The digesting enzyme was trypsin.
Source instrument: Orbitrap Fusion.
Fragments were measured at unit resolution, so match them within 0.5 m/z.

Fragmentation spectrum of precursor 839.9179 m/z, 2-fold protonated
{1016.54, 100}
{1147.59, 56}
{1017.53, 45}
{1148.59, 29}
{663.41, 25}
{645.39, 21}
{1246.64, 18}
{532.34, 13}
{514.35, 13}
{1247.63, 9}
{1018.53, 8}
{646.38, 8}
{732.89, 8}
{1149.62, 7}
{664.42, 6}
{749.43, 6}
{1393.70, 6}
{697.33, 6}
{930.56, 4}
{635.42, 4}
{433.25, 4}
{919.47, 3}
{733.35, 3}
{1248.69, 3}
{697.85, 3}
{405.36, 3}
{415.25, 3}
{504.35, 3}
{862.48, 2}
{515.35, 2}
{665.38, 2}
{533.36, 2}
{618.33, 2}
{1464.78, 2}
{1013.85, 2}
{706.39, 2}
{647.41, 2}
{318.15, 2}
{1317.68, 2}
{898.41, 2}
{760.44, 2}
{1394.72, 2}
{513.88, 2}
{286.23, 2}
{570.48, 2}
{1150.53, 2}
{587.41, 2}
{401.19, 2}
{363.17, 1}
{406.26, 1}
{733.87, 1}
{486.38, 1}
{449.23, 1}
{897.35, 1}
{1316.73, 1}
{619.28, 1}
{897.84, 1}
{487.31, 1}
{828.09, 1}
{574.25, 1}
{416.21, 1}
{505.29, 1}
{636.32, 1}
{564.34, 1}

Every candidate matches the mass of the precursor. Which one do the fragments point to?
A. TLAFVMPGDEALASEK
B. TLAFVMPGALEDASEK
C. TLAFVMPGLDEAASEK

C
b and y ions matched: 18 for A, 17 for B and 20 for C.

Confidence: 99%
Peak identities: 1016.54 -> y10, 1147.59 -> y11, 1017.53 -> y10 isotope, 1148.59 -> y11 isotope, 663.41 -> b6, 645.39 -> b6-H2O, 1246.64 -> y12, 532.34 -> b5, 514.35 -> b5-H2O, 1247.63 -> y12 isotope, 646.38 -> b6-H2O isotope, 732.89 -> y14++, 664.42 -> b6 isotope, 749.43 -> y7, 1393.70 -> y13, 697.33 -> y13++, 930.56 -> b9, 635.42 -> a6, 433.25 -> b4, 919.47 -> y9, 405.36 -> a4, 415.25 -> b4-H2O, 504.35 -> a5, 862.48 -> y8, 533.36 -> b5 isotope, 1464.78 -> y14, 1394.72 -> y13 isotope, 286.23 -> b3, 1316.73 -> b13